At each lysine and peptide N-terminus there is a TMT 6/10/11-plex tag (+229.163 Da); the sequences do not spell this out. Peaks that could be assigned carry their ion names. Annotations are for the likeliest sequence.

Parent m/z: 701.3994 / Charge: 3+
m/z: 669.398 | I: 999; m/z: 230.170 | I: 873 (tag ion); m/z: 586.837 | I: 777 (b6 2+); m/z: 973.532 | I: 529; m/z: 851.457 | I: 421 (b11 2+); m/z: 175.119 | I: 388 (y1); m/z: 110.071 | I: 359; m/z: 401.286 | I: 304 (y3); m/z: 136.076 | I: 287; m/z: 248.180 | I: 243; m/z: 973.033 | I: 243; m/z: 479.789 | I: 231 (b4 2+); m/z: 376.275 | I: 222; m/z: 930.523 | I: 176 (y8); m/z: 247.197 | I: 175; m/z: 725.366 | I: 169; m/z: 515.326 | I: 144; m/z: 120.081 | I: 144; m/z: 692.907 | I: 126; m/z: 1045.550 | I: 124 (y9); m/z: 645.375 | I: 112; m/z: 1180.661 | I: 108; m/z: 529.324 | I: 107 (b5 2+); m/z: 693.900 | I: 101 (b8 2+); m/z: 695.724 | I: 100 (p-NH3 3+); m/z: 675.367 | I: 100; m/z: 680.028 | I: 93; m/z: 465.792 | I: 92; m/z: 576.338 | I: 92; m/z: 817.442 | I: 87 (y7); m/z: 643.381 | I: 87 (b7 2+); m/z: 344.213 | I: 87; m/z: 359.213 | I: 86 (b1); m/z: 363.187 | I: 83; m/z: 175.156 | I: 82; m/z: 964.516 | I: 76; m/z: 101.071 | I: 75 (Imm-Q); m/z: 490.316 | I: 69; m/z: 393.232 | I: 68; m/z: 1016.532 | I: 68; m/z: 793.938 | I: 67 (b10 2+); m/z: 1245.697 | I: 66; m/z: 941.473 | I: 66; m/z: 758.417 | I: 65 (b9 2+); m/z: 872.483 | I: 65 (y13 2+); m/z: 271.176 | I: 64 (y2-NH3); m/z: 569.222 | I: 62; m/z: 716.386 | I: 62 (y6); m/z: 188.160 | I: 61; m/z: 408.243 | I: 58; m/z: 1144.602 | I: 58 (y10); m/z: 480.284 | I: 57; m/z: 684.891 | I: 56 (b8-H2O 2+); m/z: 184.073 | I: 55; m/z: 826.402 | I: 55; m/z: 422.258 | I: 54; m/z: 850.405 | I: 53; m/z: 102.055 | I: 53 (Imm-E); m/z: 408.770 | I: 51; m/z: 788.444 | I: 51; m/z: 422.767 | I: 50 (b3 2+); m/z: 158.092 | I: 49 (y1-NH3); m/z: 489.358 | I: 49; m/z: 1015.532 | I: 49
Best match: EKQNVDITEADIIR
ID confidence: very high, 99%
Modified residues: only the fixed ones
Molecular formula: C85[13C]8H158N22[15N]2O30
Calculated monoisotopic mass: 2101.1785 Da
Precursor mass error: -1.0 ppm
Share of listed intensity explained: 45%
Cleavages seen: 11 of 13
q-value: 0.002
Species: Plasmodium falciparum
Observed mass: 2101.176 Da
Order not fixed by the main ion series: K2-Q3

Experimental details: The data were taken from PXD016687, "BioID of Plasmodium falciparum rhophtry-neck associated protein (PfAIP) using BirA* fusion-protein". The sample was sourced from Plasmodium falciparum. Sample conditions: material: schizont-infected erythrocytes; genotype: PfAIP-2xFKBP-GFP with mCherry-FRB-BirA* ligase; extract: streptavidin enrichment of biotinylated proteins; method: TMT labelling, nanoLC-MS/MS Q Exactive Plus, positive DDA; mixed samples: rapalog-treated and untreated. The peptides result from digestion with trypsin.